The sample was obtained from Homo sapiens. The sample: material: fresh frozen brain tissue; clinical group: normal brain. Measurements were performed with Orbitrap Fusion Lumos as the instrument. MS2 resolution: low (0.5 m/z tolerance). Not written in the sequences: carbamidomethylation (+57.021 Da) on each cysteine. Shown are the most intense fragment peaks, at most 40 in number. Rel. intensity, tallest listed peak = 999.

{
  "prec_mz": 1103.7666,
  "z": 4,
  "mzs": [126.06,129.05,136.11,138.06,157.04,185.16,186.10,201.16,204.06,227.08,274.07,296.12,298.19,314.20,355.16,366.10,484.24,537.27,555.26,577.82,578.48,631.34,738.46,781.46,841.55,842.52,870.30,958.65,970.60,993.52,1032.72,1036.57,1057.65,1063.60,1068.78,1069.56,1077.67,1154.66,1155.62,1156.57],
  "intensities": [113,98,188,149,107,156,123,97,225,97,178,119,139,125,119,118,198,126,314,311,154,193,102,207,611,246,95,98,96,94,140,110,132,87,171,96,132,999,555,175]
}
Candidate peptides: unknown